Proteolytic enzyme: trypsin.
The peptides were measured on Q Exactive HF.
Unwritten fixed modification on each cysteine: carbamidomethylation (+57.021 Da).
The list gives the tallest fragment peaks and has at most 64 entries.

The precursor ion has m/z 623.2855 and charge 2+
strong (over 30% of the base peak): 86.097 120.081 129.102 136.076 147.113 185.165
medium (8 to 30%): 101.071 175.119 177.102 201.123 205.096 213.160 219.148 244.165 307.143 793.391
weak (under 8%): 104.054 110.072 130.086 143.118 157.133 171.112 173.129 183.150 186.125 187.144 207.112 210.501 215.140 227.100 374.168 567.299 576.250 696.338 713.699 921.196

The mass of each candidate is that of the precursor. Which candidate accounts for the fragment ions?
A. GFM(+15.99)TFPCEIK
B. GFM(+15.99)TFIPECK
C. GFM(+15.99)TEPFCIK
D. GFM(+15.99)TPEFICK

D
Count of matched b and y ions: 3 for A, 4 for B, 4 for C and 6 for D.

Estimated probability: 99%
Fragment annotation:
- imm L/I, 86.10
- imm M, 104.05
- imm F, 120.08
- y1-H2O, 129.10
- y1-NH3, 130.09
- y1, 147.11
- a2, 177.10
- b2, 205.10
- int. PE, 227.10
- y2, 307.14
- int. PEF, 374.17
- y4, 567.30
- y5, 696.34
- y6, 793.39